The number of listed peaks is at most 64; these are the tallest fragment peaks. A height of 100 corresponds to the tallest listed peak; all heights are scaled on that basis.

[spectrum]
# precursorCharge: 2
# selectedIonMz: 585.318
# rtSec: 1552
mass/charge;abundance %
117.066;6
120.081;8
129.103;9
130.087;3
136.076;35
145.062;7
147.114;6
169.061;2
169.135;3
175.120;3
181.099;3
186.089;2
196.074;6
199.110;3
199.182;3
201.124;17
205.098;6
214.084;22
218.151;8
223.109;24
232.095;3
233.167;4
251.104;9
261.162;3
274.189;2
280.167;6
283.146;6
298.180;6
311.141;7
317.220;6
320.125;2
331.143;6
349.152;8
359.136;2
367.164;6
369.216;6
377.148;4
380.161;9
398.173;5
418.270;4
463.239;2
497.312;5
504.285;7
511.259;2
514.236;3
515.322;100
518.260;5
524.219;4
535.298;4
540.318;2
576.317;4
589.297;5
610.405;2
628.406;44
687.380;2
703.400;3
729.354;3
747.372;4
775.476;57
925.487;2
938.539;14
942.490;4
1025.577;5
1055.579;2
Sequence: GSSYFIPTVAK [confident, 99%]
Mods: none
Formula: C55H84N12O16
Bonds covered: 9 of 10
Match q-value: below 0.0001
Neutral mass: 1168.621 Da
Assignments:
117.07 → a2
120.08 → Imm-F
129.10 → y1-H2O
130.09 → y1-NH3
136.08 → Imm-Y
145.06 → b2
147.11 → y1
181.10 → internal PT-H2O
199.11 → internal PT
201.12 → y2-NH3
214.08 → b3-H2O
218.15 → y2
223.11 → internal SY-CO
232.10 → b3
233.17 → internal FI-CO
251.10 → internal SY
261.16 → internal FI
280.17 → internal PTV-H2O
283.15 → internal YF-CO
298.18 → internal PTV
311.14 → internal YF
317.22 → y3
369.22 → internal PTVA
377.15 → b4-H2O
380.16 → internal SYF-H2O
398.17 → internal SYF
418.27 → y4
497.31 → y5-H2O
504.29 → y9-H2O²⁺
511.26 → internal SYFI
515.32 → y5
524.22 → b5-H2O
576.32 → precursor-H2O²⁺
628.41 → y6
775.48 → y7
938.54 → y8
1025.58 → y9

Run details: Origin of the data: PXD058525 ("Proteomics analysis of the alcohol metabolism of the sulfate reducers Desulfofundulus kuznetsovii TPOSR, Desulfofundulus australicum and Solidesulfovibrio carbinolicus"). Enzyme used for proteolysis: trypsin. Setup: Orbitrap Exploris 480, HCD.